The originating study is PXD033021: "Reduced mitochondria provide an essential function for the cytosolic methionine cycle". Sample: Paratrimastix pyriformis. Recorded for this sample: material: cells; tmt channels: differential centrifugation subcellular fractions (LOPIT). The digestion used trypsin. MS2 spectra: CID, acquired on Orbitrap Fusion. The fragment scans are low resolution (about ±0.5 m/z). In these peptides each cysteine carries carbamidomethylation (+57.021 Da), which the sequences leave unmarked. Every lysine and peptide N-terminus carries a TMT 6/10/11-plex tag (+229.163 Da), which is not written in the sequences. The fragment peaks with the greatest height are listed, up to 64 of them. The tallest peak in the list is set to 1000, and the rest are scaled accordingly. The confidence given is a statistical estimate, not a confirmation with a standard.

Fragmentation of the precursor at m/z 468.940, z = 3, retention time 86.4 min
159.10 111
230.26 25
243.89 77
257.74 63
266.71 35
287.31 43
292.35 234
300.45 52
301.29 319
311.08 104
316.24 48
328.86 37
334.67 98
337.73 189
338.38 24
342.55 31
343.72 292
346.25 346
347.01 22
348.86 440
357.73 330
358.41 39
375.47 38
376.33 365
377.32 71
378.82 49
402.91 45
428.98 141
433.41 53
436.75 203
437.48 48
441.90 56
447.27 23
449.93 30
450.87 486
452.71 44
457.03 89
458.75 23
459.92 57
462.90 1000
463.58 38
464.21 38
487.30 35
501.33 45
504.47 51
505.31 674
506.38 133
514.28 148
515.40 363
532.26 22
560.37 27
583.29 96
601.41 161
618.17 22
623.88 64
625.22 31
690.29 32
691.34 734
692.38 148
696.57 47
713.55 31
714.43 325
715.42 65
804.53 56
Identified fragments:
y1 +K 376.33
y2 +E 505.31
y3 +W 691.34
y3^2 346.25
y4 +L 804.53
y4^2 402.91
y6^3 +HS 343.72
b2 +FH 514.28
b3 +S 601.41
b3^2 301.29
b4 +L 714.43
b4^2 357.73
b5^2 +W 450.87
b6^2 +E 515.40
y2-H2O 487.30
b3-H2O 583.29
b3-H2O^2 292.35
b4-H2O^2 348.86
precursor-H2O^3 462.90
Imm-W 159.10
y2 isotope 506.38
y3 isotope 692.38
b4 isotope 715.42
Proposed sequence: FHSLWEK [confident]
Mods: only the fixed ones
Calculated monoisotopic mass: 1403.7967 Da
Intensity explained: 75%
Bonds covered: 6 of 6
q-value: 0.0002
Stretches of unproven order: none